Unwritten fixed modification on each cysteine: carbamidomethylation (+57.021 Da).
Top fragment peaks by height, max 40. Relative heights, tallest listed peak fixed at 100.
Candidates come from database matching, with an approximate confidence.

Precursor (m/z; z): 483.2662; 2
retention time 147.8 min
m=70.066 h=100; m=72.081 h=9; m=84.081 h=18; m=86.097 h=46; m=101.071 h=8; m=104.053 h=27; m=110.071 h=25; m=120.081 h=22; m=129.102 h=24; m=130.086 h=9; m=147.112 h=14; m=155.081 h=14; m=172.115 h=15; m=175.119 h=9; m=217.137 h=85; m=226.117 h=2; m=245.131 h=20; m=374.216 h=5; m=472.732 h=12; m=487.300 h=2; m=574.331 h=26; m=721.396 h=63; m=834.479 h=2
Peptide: MLFSLAQR
Chance of being right: 99%
Modified residues: none
Chemical formula: C43H72N12O11S
Mass error: +1.5 ppm
Cleavages seen: 6 of 7
Precursor neutral mass: 964.518 Da
Order not fixed by the main ion series: A6-Q7
Peaks accounted for:
217.137,a(2)
721.396,y(6)
86.097,immonium L/I
104.053,immonium M
574.331,y(5)
120.081,immonium F
245.131,b(2)
175.119,y(1)
101.071,immonium Q
374.216,y(3)
487.300,y(4)
834.479,y(7)

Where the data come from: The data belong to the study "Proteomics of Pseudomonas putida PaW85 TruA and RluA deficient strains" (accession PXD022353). The sample was taken from Pseudomonas putida KT2440. Digest: trypsin. The instrument was LTQ Orbitrap XL.